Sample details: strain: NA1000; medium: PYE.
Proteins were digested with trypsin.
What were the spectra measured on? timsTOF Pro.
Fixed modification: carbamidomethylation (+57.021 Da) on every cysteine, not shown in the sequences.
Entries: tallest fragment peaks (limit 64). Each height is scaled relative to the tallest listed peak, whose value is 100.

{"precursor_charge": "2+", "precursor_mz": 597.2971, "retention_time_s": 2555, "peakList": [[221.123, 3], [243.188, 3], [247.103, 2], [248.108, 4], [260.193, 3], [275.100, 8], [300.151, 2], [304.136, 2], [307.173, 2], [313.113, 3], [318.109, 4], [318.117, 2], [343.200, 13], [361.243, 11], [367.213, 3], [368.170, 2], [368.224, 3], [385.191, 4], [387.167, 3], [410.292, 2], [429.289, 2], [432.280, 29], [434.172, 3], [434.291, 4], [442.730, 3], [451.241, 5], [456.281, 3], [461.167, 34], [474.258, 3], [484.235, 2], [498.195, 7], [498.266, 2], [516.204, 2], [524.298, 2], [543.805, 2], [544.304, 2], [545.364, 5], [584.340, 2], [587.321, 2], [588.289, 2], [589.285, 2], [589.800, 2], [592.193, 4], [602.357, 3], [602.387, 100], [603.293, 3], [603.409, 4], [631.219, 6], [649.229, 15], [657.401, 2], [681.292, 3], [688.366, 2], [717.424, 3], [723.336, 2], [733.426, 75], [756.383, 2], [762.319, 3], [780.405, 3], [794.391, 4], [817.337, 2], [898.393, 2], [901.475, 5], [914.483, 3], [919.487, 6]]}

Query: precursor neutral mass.
(m/z − 1.00728) × 2 = 1192.580 Da.

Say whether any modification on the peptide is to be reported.
Yes. What should be reported: cyclisation to pyroglutamate on the N-terminus.

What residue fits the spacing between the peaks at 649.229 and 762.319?
gap=113.090; residue=leucine or isoleucine (L/I); residue mass=113.084

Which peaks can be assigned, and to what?
260.193: y2 | 361.243: y3 | 432.280: y4 | 545.364: y5 | 602.387: y6 | 733.426: y7 | 367.213: y7^2 | 919.487: y9 | 275.100: b2 | 461.167: b4 | 649.229: b6 | 762.319: b7 | 901.475: y9-18 | 451.241: y9-18^2 | 631.219: b6-18 | 247.103: a2 | 588.289: precursor-18^2 | 318.109: internal GEM

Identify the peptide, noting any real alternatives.
[-17.0265]-QYGEMGLATLK
Certainty: almost certain, 99%

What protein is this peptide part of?
Myo-inositol catabolism protein IolE (iolE, A0A0H3C7Q5), residues 278 to 288.

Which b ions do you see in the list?
b2, b4, b6 and b7.

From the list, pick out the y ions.
y2, y3, y4, y5, y6, y7 and y9.